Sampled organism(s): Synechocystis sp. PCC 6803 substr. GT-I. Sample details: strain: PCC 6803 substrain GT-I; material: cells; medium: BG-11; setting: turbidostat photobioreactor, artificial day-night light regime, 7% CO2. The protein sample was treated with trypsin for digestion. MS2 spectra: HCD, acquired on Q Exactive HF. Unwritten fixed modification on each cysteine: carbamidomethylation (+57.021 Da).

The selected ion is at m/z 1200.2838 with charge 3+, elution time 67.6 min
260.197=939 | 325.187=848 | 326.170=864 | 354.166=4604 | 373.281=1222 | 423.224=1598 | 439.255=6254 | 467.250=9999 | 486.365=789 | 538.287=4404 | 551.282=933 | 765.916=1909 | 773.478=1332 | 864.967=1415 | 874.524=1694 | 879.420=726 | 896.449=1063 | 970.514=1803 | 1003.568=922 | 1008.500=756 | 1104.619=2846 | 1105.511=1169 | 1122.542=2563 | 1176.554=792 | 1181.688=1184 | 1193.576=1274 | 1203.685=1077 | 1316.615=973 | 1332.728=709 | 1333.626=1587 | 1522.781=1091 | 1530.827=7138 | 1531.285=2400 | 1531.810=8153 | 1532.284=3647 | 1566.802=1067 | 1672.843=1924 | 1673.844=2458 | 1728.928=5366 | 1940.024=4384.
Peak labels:
* 260.197 = y2 +IK
* 373.281 = y3 +I
* 486.365 = y4 +I
* 773.478 = y7 +GTE
* 874.524 = y8 +T
* 1003.568 = y9 +E
* 1104.619 = y10 +T
* 1203.685 = y11 +V
* 1332.728 = y12 +E
* 1530.827 = y14 +PT
* 765.916 = y14 2+
* 1728.928 = y16 +PT
* 864.967 = y16 2+
* 1940.024 = y18 +PN
* 970.514 = y18 2+
* 1531.285 = y28 2+
* 1566.802 = y29 2+ +A
* 354.166 = b3 +[-17.0265]-QEL
* 467.250 = b4 +I
* 538.287 = b5 +A
* 1522.781 = y28-NH3 2+
* 326.170 = a3
* 439.255 = a4
* 325.187 = int PVQ
* 423.224 = int PEPV
* 551.282 = int PEPVQ
Best match: [-17.0265]-QELIAPEPVQTLENNPNPTPTEVTETGTEIIIK [90%]
Mods: cyclisation to pyroglutamate on the N-terminus
Elemental formula: C158H256N38O57
Theoretical neutral mass: 3597.8302 Da
Error: -0.2 ppm
Intensity explained: 71%
Cleavages seen: 15 of 32
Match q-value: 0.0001
Species: Synechocystis sp.
Observed mass: 3597.830 Da